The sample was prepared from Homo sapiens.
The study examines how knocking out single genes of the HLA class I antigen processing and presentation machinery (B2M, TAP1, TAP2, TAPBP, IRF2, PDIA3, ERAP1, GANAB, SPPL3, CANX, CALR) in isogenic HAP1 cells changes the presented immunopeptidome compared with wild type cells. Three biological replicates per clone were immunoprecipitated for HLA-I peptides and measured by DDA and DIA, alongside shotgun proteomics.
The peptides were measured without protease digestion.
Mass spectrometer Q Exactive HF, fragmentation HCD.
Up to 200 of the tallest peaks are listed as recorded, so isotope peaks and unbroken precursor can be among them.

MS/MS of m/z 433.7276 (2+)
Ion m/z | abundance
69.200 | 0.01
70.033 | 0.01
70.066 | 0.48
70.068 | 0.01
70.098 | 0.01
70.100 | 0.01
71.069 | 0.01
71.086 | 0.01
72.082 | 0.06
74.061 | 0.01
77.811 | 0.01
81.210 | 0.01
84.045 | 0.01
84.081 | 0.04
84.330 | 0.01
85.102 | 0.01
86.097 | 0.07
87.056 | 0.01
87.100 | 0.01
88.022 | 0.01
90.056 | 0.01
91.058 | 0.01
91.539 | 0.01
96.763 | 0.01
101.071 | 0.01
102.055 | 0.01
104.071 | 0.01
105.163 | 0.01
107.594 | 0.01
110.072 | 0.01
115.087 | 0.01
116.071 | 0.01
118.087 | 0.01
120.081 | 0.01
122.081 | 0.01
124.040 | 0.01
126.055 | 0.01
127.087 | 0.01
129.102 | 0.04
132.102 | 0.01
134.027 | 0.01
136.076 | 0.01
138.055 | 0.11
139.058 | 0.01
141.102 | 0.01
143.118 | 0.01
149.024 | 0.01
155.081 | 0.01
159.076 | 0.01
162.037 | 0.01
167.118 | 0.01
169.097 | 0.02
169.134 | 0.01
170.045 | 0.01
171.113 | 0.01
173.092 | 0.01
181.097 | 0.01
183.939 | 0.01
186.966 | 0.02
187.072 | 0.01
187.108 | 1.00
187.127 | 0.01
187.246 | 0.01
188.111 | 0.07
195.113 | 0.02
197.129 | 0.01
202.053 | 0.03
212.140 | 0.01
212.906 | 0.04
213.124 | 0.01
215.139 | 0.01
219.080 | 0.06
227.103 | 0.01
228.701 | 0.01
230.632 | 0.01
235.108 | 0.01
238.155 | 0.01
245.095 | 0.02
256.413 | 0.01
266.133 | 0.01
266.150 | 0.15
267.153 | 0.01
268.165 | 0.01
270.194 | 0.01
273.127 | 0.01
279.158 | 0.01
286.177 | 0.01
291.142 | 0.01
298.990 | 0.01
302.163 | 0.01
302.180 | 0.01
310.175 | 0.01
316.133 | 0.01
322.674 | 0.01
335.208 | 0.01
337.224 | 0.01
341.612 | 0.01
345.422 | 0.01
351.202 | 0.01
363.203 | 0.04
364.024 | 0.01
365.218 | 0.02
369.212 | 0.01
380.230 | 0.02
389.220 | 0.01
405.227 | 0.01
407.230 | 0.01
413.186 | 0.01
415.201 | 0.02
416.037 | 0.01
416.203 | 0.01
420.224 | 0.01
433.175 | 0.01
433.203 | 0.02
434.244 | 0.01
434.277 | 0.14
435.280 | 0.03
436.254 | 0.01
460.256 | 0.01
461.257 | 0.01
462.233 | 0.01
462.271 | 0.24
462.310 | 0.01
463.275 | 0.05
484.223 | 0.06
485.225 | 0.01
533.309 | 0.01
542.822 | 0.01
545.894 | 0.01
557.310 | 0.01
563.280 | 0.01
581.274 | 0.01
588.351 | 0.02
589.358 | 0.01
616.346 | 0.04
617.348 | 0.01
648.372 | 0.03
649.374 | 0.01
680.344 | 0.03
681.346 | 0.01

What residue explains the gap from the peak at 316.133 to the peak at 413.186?
For a gap of 97.053, the match is proline (P), with residue mass 97.053.

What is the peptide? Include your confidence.
AM(+15.99)PPAPVPA (0.99)

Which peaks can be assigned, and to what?
90.06 is y1; 187.11 is y2; 286.18 is y3; 648.37 is y7; 219.08 is b2; 316.13 is b3; 413.19 is b4; 484.22 is b5; 581.27 is b6; 680.34 is b7; 169.10 is y2-H2O; 268.17 is y3-H2O; 365.22 is y4-H2O; 155.08 is b2-CH4SO; 420.22 is b5-CH4SO; 616.35 is b7-CH4SO; 167.12 is internal-PP-CO; 169.13 is internal-PV-CO; 195.11 is internal-PP; 197.13 is internal-PV; 245.10 is internal-M(+15.99)P; 266.15 is internal-PPA; 363.20 is internal-PPAP; 462.27 is internal-PPAPV; 70.07 is Imm-P; 72.08 is Imm-V; 188.11 is y2 M+1; 267.15 is internal-PPA M+1; 463.28 is internal-PPAPV M+1; 485.23 is b5 M+1; 617.35 is b7-CH4SO M+1; 649.37 is y7 M+1; 681.35 is b7 M+1

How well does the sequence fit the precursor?
Theory gives m/z 433.7257; the error is then +4.5 ppm.

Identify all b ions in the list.
b2, b3, b4, b5, b6 and b7.

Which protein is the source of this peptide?
Non-POU domain-containing octamer-binding protein (NONO, Q15233), residues 400 to 408.